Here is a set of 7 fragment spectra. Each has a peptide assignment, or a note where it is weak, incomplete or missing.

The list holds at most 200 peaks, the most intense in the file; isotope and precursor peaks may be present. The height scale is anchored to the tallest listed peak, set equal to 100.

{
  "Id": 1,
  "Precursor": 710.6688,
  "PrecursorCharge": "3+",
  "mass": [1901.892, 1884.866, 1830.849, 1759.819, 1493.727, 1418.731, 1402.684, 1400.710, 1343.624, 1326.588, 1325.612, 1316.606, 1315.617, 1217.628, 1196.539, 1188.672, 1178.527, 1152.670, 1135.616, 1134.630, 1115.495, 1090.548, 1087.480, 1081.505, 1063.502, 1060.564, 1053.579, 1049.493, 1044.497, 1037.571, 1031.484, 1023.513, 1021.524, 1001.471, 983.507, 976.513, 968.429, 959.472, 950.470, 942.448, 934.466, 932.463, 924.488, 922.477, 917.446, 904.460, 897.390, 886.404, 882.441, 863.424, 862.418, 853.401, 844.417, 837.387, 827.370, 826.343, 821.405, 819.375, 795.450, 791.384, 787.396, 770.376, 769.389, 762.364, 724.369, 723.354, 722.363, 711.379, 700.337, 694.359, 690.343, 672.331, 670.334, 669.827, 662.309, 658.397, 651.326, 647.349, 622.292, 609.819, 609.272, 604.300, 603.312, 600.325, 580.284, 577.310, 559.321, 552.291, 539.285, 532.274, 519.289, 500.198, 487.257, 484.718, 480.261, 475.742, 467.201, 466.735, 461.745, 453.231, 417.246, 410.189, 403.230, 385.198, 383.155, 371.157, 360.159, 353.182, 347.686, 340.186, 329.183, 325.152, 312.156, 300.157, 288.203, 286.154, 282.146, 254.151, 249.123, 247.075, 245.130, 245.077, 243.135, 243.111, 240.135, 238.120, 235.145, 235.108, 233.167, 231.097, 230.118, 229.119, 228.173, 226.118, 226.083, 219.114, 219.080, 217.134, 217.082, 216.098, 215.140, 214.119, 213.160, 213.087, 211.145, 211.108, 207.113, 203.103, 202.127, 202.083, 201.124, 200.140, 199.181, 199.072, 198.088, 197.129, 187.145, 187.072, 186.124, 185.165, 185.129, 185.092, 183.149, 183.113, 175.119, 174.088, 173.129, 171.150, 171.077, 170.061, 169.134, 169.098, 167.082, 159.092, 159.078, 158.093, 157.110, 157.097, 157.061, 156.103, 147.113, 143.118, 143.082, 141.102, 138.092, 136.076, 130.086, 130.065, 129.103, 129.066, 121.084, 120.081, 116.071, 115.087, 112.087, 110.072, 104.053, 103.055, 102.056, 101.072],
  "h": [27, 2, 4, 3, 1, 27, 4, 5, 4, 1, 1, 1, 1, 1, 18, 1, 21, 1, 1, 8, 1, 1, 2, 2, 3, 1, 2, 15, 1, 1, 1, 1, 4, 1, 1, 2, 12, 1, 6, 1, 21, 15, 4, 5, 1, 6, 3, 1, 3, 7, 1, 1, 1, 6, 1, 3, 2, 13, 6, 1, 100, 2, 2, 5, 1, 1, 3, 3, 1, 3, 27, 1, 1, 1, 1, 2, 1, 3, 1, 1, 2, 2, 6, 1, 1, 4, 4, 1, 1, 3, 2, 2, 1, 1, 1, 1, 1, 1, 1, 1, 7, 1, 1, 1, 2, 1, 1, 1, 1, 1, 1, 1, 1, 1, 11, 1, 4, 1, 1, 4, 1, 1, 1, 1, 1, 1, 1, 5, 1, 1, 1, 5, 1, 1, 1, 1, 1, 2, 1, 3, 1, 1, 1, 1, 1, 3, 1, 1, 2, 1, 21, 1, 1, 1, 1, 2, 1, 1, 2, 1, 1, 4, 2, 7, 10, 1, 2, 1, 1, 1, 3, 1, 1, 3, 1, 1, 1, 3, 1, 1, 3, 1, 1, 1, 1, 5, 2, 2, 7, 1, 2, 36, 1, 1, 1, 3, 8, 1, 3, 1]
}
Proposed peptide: EVAAGH(cam)TNIMDFPSADEIR, 70%
Fragment ions: int(AG-28) (101.072); a1 (102.056); M immonium (104.053); H immonium (110.072); R-17 immonium (112.087); int(AA-28) (115.087); F immonium (120.081); F immonium+i (121.084); int(AG) (129.066); int(AA) (143.082); int(PS-28) (157.097); y1-18 (157.110); y1-17 (158.093); int(SA) (159.078); int(PS-18) (167.082); y1 (175.119); int(PS) (185.092); int(AD) (187.072); int(TN-18) (198.088); a2 (201.124); a2+i (202.127); b2-18 (211.108); int(EI-28) (215.140); int(TN) (216.098); int(DE-28) (217.082); int(FP-28) (217.134); int(MD-28) (219.080); b2 (229.119); int(EI) (243.135); int(DE) (245.077); int(FP) (245.130); int(MD) (247.075); b3-18 (282.146); y2 (288.203); b3 (300.157); int(TNI) (329.183); b4-18 (353.182); int(IMD) (360.159); int(PSAD) (371.157); y7-18^2 (385.198); b8-18^2 (410.189); y3 (417.246); b9-18^2 (466.735); int(GH(cam)TN) (467.201); b9^2 (475.742); int(PSADE) (500.198); y4 (532.274); y5 (603.312); b6 (622.292); y6-18 (672.331); y6 (690.343); y7-18 (769.389); y7-17 (770.376); y7 (787.396); b8-18 (819.375); b8 (837.387); y8-17 (917.446); a9 (922.477); b9-18 (932.463); y8 (934.466); y17-18^2 (942.448); b9 (950.470); y9-18 (1031.484); y9 (1049.493); b10-18 (1063.502); b10 (1081.505); b11-18 (1178.527); b11 (1196.539); b12-17 (1326.588); y15 (1759.819); y16 (1830.849); y17-17 (1884.866); y17 (1901.892)

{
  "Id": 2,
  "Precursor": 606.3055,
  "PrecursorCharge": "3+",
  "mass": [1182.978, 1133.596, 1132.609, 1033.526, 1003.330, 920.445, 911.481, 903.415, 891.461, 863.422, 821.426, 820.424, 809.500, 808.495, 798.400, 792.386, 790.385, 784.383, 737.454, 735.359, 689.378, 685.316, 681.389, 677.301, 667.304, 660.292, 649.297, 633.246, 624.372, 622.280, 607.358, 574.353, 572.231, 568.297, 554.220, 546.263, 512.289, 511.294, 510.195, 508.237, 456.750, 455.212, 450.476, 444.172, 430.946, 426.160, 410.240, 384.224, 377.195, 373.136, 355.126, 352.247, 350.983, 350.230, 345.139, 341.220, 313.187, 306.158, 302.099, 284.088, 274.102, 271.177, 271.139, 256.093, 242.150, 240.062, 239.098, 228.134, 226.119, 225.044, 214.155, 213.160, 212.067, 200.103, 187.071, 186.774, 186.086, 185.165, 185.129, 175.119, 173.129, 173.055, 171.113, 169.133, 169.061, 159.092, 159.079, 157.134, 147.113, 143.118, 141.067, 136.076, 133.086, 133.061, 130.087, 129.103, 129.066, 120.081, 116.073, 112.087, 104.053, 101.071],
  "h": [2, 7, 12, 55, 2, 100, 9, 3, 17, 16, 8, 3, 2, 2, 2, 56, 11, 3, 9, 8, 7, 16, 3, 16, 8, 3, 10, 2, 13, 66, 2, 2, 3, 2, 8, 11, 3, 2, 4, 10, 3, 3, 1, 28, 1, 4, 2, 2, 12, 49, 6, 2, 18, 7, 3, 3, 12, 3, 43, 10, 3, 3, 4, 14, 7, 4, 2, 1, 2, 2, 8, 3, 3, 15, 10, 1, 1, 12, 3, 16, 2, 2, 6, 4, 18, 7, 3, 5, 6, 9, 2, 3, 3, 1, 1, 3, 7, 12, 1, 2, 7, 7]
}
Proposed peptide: (fo)-TGDAAQIVIGAGINMAMR, 85%
Monoisotopic mass: 1815.8971 Da
Taxon: Escherichia coli
Residues whose order the peaks leave open: T1-G2
Fragment ions: Q immonium (101.071); M immonium (104.053); R-17 immonium (112.087); int(GA) (129.066); int(IG-28) (143.118); a2 (159.079); b2-18 (169.061); int(IG) (171.113); int(GD) (173.055); y1 (175.119); int(IV-28) (185.165); int(GAG) (186.086); b2 (187.071); int(AQ) (200.103); int(IV) (213.160); int(QI-28) (214.155); int(IN) (228.134); int(QI) (242.150); int(AAQ) (271.139); a3 (274.102); b3-18 (284.088); b3 (302.099); y2 (306.158); int(AQI) (313.187); int(QIV) (341.220); a4 (345.139); b4-18 (355.126); b4 (373.136); y3 (377.195); int(AAQI) (384.224); b5-18 (426.160); b5 (444.172); y4 (508.237); b6-18 (554.220); b6 (572.231); y5 (622.280); b7-18 (667.304); b7 (685.316); y6 (735.359); b8 (784.383); y7 (792.386); y8 (863.422); y9-17 (903.415); y9 (920.445); y10 (1033.526)

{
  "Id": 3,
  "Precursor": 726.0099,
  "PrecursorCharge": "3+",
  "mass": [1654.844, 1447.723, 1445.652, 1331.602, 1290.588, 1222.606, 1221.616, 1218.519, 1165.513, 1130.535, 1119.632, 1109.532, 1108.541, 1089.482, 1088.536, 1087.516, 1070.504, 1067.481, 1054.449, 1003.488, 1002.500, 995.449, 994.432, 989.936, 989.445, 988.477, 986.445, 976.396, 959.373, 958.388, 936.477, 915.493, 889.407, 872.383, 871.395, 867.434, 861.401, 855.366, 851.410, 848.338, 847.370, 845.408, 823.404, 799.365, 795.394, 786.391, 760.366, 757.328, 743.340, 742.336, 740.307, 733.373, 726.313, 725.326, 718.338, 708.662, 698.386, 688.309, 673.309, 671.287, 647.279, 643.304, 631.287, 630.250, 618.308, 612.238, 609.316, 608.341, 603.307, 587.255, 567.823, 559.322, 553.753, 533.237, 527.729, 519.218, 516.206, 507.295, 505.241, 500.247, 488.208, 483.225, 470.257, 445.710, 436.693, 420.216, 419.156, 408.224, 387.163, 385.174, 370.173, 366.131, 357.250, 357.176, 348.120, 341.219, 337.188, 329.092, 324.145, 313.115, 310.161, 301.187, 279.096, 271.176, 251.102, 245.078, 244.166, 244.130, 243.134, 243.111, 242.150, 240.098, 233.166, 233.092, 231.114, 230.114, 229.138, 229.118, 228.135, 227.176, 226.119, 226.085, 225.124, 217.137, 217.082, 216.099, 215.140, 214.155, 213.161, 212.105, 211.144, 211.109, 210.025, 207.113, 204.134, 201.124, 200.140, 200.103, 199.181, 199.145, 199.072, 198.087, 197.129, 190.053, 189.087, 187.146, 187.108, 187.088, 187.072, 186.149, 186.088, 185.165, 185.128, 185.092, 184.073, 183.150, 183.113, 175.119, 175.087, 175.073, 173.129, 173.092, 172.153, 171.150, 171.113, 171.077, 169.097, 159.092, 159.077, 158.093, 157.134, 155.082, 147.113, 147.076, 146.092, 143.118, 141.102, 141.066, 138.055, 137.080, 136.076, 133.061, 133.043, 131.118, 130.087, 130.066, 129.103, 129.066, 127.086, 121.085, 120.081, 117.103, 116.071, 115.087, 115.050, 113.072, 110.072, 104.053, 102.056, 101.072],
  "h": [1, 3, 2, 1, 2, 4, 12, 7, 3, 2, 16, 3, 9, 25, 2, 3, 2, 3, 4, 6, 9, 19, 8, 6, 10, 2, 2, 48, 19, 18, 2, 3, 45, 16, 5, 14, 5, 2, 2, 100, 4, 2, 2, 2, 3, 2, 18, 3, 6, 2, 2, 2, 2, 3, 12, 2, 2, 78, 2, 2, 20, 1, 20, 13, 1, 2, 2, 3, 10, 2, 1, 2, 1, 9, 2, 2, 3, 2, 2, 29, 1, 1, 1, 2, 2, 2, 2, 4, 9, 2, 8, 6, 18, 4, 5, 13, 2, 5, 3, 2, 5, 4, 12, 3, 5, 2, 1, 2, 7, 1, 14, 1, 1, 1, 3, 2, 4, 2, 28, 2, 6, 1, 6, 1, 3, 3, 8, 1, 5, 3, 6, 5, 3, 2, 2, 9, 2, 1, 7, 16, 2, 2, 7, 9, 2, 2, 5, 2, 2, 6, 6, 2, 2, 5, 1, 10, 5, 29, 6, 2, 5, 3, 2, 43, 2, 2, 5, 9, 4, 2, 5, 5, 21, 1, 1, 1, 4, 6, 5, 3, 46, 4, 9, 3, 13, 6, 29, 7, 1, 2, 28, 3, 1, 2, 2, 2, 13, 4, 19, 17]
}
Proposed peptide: VVPGTNYNLEIQC(cam)GMID(-h2o)DR, 45% or VVPGTNYNLEIQC(cam)GMIDD(-h2o)R, 45%
The site of the modification is ambiguous.
Taxon: Trypanosoma brucei
Fragment ions under the best match: Q immonium (101.072); E immonium (102.056); M immonium (104.053); C(cam) immonium (133.043); Y immonium (136.076); Y immonium+i (137.080); y1-17 (158.093); a2 (171.150); a2+i (172.153); y1 (175.119); b2 (199.145); int(NLE) (357.176); int(PGTN) (370.173); y3 (387.163); y4-17 (483.225); y4 (500.247); int(NYNL) (505.241); int(PGTNY) (533.237); y5 (631.287); int(PGTNYN) (647.279); y6-17 (671.287); y6 (688.309); b8 (845.408); y7 (848.338); y8-18 (958.388); y8-17 (959.373); y8 (976.396); y17^2 (989.445); y9 (1089.482); y10 (1218.519); y11 (1331.602); y12 (1445.652)

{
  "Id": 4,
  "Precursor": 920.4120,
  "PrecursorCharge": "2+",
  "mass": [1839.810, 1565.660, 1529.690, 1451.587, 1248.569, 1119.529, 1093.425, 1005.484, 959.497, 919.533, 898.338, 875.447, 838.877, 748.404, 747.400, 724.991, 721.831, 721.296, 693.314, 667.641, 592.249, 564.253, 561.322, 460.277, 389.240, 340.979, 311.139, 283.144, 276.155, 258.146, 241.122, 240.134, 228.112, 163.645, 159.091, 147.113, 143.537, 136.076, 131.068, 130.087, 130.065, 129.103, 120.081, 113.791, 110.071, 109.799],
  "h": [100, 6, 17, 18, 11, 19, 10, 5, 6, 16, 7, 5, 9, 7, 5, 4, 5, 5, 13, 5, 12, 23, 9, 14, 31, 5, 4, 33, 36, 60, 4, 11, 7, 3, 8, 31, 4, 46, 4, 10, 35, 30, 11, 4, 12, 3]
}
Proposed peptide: YFSGHENEQ(deam)WTAIEK, 70% or YFSGHEN(deam)EQWTAIEK, 25%
The site of the modification is ambiguous.
Taxon: Trypanosoma brucei
Fragment ions under the best match: H immonium (110.071); F immonium (120.081); y1-18 (129.103); y1-17 (130.087); Y immonium (136.076); y1 (147.113); W immonium (159.091); y2-18 (258.146); y2 (276.155); a2 (283.144); b2 (311.139); y3 (389.240); y4 (460.277); y5 (561.322); a5 (564.253); b5 (592.249); y11^2 (693.314); b6 (721.296); y12^2 (721.831); y6 (747.400); y14^2 (838.877); y8 (1005.484); b9 (1093.425); y9 (1119.529); y10 (1248.569); b12 (1451.587); y13 (1529.690); prec (1839.810)

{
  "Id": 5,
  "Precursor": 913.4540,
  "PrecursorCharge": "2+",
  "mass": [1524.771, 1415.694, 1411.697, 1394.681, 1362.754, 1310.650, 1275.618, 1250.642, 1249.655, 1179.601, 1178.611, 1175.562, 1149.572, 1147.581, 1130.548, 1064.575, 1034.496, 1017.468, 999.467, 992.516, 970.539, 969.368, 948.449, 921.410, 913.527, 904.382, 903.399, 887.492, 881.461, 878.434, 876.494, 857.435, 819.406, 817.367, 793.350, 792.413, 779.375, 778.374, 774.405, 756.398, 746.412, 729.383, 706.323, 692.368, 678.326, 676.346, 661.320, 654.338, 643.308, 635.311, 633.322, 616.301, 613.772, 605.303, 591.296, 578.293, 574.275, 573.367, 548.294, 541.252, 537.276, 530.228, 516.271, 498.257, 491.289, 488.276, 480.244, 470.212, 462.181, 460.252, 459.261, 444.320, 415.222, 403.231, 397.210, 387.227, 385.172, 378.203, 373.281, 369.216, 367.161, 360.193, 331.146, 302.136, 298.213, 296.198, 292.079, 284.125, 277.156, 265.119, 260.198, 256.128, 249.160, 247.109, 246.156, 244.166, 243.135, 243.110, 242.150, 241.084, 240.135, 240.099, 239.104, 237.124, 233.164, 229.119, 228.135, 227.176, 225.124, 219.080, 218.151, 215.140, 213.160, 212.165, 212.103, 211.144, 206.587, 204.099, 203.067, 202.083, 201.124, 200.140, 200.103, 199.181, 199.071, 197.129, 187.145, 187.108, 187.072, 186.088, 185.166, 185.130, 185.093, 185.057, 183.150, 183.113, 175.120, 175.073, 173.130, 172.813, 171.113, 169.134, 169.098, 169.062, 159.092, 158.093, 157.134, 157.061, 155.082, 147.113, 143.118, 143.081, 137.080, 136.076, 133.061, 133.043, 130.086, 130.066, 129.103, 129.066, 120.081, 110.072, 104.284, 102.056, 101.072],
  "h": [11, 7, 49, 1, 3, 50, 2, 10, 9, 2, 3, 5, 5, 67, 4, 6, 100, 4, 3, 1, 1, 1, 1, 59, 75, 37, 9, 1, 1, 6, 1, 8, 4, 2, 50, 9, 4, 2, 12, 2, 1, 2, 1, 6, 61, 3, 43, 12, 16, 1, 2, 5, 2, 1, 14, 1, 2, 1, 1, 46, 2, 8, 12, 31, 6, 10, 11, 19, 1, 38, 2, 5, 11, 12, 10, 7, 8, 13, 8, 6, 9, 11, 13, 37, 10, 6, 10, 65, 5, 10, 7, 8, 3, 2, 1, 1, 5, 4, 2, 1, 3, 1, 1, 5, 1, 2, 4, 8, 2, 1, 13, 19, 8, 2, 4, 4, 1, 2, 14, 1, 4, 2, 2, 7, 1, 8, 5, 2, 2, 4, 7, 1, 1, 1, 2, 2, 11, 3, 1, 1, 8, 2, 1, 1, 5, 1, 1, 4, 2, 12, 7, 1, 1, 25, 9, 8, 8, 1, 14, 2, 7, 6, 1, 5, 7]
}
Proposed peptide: N(deam)SVLTYLLQDSMGGQAK, 99%
Monoisotopic mass: 1824.8928 Da
Taxon: Trypanosoma brucei
Residues whose order the peaks leave open: N1-S2, G14-Q15
Fragment ions: Q immonium (101.072); y1-18 (129.103); y1-17 (130.086); Y immonium (136.076); Y immonium+i (137.080); y1 (147.113); int(GQ-28) (158.093); int(SV-18) (169.098); a2 (175.073); b2-18 (185.057); int(VL-28) (185.166); int(GQ) (186.088); int(SV) (187.108); int(LT-28) (187.145); int(LT-18) (197.129); int(LL-28) (199.181); int(QA) (200.103); y2-18 (200.140); y2-17 (201.124); b2 (203.067); int(VL) (213.160); int(LT) (215.140); y2 (218.151); int(SM) (219.080); int(LL) (227.176); int(TY-28) (237.124); int(LQ) (242.150); int(GGQ) (243.110); int(TY-18) (247.109); int(YL-28) (249.160); int(TY) (265.119); int(YL) (277.156); b3-18 (284.125); b3 (302.136); int(LTY-18) (360.193); int(LTY) (378.203); a4 (387.227); b4-18 (397.210); y4 (403.231); b4 (415.222); y5 (460.252); a5 (488.276); int(LTYL) (491.289); b5-18 (498.257); b5 (516.271); y6-17 (574.275); y6 (591.296); b6-18 (661.320); y7 (678.326); b7-18 (774.405); b7 (792.413); y8 (793.350); b8-18 (887.492); y9-18 (903.399); y9-17 (904.382); y9 (921.410); y10-17 (1017.468); y10 (1034.496); y11-17 (1130.548); y11 (1147.581); y12 (1310.650); y13-17 (1394.681); y13 (1411.697); y14 (1524.771)

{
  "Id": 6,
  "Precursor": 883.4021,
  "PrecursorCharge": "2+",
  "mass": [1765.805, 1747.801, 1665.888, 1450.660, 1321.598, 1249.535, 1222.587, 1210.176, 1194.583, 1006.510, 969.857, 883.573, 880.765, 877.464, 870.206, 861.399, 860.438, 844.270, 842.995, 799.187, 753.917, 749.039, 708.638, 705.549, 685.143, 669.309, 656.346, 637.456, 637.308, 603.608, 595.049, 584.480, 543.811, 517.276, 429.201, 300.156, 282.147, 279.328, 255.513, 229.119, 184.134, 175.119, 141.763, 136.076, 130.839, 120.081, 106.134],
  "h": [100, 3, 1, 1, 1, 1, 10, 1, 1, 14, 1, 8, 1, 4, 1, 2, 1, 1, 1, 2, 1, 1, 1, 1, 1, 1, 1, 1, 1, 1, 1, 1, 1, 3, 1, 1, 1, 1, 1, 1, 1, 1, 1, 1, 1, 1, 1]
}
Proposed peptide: (fo)-VTAEDTDEGFRPTSGR, 30% or VT(fo)AEDTDEGFRPTSGR, 10%
The site of the modification is ambiguous.
Fragment ions under the best match: F immonium (120.081); y1 (175.119); b2 (229.119); b3-18 (282.147); b3 (300.156); b4 (429.201); y5 (517.276); y6-17 (656.346); y12^2 (669.309); y8-17 (860.438); y8 (877.464); y9 (1006.510); y11 (1222.587); b11 (1249.535); prec (1765.805)

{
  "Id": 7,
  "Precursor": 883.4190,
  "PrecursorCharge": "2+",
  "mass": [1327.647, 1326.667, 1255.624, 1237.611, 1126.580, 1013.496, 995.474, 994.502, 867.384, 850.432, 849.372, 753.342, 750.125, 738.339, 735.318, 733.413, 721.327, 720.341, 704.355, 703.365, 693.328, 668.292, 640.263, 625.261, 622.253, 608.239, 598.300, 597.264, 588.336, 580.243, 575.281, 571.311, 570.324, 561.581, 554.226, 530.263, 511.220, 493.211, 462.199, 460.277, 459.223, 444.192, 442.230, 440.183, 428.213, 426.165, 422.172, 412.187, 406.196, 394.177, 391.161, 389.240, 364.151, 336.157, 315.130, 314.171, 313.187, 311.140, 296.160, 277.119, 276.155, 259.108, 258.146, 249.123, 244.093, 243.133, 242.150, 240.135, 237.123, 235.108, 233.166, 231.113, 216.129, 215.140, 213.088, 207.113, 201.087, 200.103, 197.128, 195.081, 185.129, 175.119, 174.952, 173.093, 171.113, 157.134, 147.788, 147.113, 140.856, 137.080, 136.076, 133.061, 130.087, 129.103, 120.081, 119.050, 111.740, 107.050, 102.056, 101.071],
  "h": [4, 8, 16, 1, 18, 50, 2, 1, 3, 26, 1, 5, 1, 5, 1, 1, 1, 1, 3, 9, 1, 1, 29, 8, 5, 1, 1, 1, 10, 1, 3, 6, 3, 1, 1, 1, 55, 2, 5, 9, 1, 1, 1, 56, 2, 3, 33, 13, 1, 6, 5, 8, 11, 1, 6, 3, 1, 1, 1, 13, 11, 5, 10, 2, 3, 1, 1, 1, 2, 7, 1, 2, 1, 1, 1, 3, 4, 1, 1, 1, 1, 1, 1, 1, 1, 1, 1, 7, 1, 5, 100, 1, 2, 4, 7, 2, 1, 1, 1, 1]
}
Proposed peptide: (fo)-FTYAEIYFDQAIEK, 80% or FT(fo)YAEIYFDQAIEK, 10%
The site of the modification is ambiguous.
Taxon: Trypanosoma brucei
Fragment ions under the best match: Q immonium (101.071); E immonium (102.056); F immonium (120.081); y1-18 (129.103); y1-17 (130.087); Y immonium (136.076); Y immonium+i (137.080); y1 (147.113); int(AI-28) (157.134); int(AE-28) (173.093); int(AI) (185.129); int(QA) (200.103); int(AE) (201.087); int(YA-28) (207.113); int(EI-28) (215.140); int(YA) (235.108); int(EI) (243.133); int(DQ) (244.093); a2 (249.123); y2-18 (258.146); b2-18 (259.108); y2 (276.155); b2 (277.119); int(AEI-18) (296.160); int(YF) (311.140); int(QAI) (313.187); int(AEI) (314.171); int(DQA) (315.130); int(TYA) (336.157); int(YAE) (364.151); y3 (389.240); int(FDQ) (391.161); int(EIY) (406.196); a3 (412.187); b3-18 (422.172); int(YFD) (426.165); int(DQAI) (428.213); b3 (440.183); int(QAIE) (442.230); y4 (460.277); int(FDQA) (462.199); b4-18 (493.211); b4 (511.220); int(YFDQ) (554.226); y5-18 (570.324); y5-17 (571.311); y5 (588.336); b5-18 (622.253); b5 (640.263); y6 (703.365); b6 (753.342); y7 (850.432); y8 (1013.496); y9 (1126.580); y10-18 (1237.611); y10 (1255.624); y11 (1326.667)

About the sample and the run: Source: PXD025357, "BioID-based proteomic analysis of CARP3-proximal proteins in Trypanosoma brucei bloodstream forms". Material from Trypanosoma brucei was analysed. For digestion, trypsin was used. Spectra from Q Exactive. Where isotope peaks gave a fragment's charge, it was converted to its singly charged m/z.